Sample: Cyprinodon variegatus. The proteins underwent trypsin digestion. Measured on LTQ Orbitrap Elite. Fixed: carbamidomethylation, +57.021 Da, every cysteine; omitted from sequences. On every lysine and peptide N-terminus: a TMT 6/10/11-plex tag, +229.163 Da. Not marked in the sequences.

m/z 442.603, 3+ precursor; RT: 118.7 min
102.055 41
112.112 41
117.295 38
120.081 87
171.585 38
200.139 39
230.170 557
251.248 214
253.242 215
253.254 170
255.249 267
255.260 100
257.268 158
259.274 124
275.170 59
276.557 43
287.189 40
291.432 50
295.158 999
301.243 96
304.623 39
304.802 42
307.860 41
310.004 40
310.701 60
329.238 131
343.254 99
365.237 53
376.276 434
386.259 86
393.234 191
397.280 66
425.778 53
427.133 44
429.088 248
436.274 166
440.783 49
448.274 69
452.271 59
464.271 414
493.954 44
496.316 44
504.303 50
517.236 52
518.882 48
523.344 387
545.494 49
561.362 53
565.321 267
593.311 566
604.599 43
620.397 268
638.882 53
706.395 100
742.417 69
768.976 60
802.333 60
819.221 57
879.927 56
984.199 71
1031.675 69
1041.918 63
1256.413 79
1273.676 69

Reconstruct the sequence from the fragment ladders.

Precursor m/z 442.603, charge 3+, neutral mass 1324.787 Da.

y series, read from the C-terminus, beginning at water plus a proton (19.018):
y1 376.276: +357.258 = K(+229.16)
y2 523.344: +147.068 = F
y3 620.397: +97.053 = P
Gap between the last y ion and the whole peptide (MH+): 705.40 = a gap, not read here

From a start of one proton (1.007), the b ions read from the N-terminal end:
b1 393.234: +392.227 = Y with the terminal +229.16
b2 464.271: +71.037 = A
b3 593.311: +129.040 = E
b4 706.395: +113.084 = L/I
Remaining mass between the last b ion and MH+ - H2O: 601.39 = a gap, not read here

Result: YAEIPFK, 1324.780 Da (calculated). The mass differences alone cannot distinguish L from I.

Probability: 0.98
Fragment ions:
immonium E 102.055
immonium F 120.081
whole tag 230.170
y(3)²⁺ 310.701
a(1) 365.237
y(1) 376.276
b(1) 393.234
a(2) 436.274
b(2) 464.271
y(2) 523.344
a(3) 565.321
b(3) 593.311
y(3) 620.397
b(4) 706.395